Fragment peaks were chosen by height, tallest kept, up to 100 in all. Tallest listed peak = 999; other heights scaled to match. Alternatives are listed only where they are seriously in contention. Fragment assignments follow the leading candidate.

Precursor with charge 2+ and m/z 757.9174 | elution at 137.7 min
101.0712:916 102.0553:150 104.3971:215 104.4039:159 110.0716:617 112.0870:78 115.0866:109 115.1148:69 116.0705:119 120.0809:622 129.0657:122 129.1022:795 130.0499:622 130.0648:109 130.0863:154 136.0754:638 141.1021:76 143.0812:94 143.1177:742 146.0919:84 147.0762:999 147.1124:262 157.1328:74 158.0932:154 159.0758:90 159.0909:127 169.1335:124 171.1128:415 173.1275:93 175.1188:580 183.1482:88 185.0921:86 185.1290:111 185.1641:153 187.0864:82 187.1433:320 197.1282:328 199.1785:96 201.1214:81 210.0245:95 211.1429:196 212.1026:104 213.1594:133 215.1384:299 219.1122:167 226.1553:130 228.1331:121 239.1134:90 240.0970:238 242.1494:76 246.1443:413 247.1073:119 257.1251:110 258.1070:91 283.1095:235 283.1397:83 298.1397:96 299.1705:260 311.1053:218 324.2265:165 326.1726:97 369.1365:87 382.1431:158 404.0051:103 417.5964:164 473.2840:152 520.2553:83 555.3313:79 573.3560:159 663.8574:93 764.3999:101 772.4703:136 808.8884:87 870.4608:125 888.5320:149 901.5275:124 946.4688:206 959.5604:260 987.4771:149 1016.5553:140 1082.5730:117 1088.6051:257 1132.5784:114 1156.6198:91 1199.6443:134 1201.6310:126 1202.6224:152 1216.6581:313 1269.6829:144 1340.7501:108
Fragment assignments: immonium Q at 101.0712; immonium E at 102.0553; immonium R-NH3 at 112.0870; y1-H2O at 129.0657; y1-NH3 at 130.0499; immonium Y at 136.0754; a2 at 143.1177; y1 at 147.0762; b2 at 171.1128; y2-H2O at 228.1331; y2 at 246.1443; b3 at 299.1705; internal PLL at 324.2265; y11-H2O^2 at 663.8574; y7 at 888.5320; b8 at 946.4688; y8 at 959.5604; y9 at 1088.6051; b10 at 1156.6198; y10-NH3 at 1199.6443; y10 at 1216.6581; b11 at 1269.6829
Candidates:
* AVQQEAYRPLLVQ | 99%
Chemical formula: C68H111N19O20 | Theoretical neutral mass: 1513.8253 Da | Precursor error: -3.3 ppm | Matched intensity: 40% | Cleavages seen: 9 of 12 | From protein: Transaldolase (tal, Q7WME6) | Species: Bordetella bronchiseptica | Observed mass: 1513.820 Da | Cleavage: one end was not made by the enzyme

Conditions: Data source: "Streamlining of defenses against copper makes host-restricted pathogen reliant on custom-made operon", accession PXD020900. The sample was sourced from Bordetella bronchiseptica. The sample: material: cells; medium: Stainer-Scholte medium. Cleavage enzyme: trypsin. For these measurements the instrument was Q Exactive.